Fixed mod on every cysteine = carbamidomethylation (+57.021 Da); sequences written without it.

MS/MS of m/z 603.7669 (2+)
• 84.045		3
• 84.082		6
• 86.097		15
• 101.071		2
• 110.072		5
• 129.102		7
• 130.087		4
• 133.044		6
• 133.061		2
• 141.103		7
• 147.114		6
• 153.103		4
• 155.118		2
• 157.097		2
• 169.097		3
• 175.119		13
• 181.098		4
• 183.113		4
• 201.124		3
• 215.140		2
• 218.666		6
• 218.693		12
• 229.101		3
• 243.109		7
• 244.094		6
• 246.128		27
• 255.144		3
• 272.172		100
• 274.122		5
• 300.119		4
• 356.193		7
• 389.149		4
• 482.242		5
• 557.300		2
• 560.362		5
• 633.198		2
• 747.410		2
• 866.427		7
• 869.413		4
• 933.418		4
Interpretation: CLDNM(+15.99)GIDPR
Reliability: 0.99
Elemental formula: C47H79N15O18S2; Precursor mass error: +1.9 ppm; Bond coverage: 5 of 9; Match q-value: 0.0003; Source protein: Amino acid transporter (Eaat1, A0A6H2EJK0); Residues: 328-337; Taxon: Drosophila melanogaster; Measured neutral mass: 1205.519 Da; Stretches of unproven order: C1-L2, N4-M5, G6-D8
Labelled peaks:
m/z 86.10: L/I immonium
m/z 133.04: a1
m/z 175.12: y1
m/z 246.13: a2
m/z 255.14: y2-NH3
m/z 272.17: y2
m/z 274.12: b2
m/z 389.15: b3
m/z 557.30: y5
m/z 633.20: b5-NH3
m/z 869.41: y8-CH4SO
m/z 933.42: y8

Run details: Sample origin: Drosophila melanogaster. The study examines how the CELF family RNA-binding protein Bruno 1 (Bru1) controls myofibril assembly, growth and maturation and a developmental splicing transition in Drosophila indirect flight muscle. Whole-proteome label-free mass spectrometry compared control (w1118) and bru1 mutant (bru1M2) flight muscle at 72 h after puparium formation and in 1-day adults, with 4 biological replicates per genotype, alongside mRNA-Seq. Sample conditions: material: flight muscle. Digest: trypsin. Spectra from Q Exactive HF, fragmentation method HCD.